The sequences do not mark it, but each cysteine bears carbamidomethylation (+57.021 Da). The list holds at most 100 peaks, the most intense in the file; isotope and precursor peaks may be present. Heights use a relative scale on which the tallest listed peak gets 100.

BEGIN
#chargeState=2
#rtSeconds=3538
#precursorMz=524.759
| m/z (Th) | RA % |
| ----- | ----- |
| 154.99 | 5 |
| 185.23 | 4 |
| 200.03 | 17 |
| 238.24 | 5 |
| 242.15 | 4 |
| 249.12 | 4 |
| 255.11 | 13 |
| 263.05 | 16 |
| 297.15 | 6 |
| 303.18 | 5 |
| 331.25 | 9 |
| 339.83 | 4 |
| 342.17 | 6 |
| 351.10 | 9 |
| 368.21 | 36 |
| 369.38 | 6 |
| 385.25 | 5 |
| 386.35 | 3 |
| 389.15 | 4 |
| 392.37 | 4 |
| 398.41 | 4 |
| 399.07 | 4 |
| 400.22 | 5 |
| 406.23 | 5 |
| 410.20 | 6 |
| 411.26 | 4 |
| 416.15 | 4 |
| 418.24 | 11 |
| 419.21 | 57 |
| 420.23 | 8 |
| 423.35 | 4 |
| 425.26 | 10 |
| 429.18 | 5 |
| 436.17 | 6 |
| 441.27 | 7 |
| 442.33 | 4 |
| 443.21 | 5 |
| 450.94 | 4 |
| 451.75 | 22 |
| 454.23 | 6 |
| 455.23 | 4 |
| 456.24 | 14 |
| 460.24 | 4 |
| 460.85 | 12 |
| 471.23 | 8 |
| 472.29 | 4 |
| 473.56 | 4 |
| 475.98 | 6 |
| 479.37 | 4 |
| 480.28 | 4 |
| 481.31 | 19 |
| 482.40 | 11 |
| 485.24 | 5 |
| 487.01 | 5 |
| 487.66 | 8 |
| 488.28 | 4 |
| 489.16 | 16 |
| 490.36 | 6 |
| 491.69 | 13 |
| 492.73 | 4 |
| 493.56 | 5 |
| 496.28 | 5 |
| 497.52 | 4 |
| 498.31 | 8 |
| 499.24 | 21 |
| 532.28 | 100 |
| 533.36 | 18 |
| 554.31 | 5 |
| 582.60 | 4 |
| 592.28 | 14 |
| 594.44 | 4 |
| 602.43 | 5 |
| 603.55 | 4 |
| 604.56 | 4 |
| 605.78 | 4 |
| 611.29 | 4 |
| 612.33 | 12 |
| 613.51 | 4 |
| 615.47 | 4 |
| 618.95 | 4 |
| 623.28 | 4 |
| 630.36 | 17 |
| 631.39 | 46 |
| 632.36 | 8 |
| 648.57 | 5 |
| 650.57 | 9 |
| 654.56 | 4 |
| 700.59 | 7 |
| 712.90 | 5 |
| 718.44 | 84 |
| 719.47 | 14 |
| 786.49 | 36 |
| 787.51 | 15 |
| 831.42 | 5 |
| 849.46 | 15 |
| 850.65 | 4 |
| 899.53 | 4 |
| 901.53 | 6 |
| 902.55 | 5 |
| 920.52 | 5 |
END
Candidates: {"GAAMSVIRDE": 0.99}
Modified residues: none
Chemical formula: C42H73N13O16S
Calculated monoisotopic mass: 1047.5019 Da
Matched intensity: 54%
Precursor neutral mass: 1047.503 Da
Ions assigned: b3 at 200.03, y2 at 263.05, a4 at 303.18, b4 at 331.25, b5-H2O at 400.22, b5 at 418.24, y3 at 419.21, y3 isotope at 420.23, y7++ at 425.26, y8++ at 460.85, b6-H2O at 499.24, y4 at 532.28, y4 isotope at 533.36, b7-H2O at 612.33, b7-H2O isotope at 613.51, b7 at 630.36, y5 at 631.39, y5 isotope at 632.36, y6 at 718.44, y6 isotope at 719.47, b8 at 786.49, b8 isotope at 787.51, y7-H2O at 831.42, y7 at 849.46, y7 isotope at 850.65, b9 at 901.53, y8 at 920.52

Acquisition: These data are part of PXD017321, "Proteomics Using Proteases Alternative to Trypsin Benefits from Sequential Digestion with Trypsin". Sample species: Schizosaccharomyces pombe OY26. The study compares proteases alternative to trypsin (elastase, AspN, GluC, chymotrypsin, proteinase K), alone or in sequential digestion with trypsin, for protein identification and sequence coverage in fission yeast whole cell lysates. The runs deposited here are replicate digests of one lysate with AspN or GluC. Sample details: strain: oy26; material: whole cell lysate; extract: in-gel digest with GluC. Enzyme used for proteolysis: Glu-C. Which instrument and fragmentation? LTQ Orbitrap Elite and CID. Fragment tolerance: 0.5 m/z.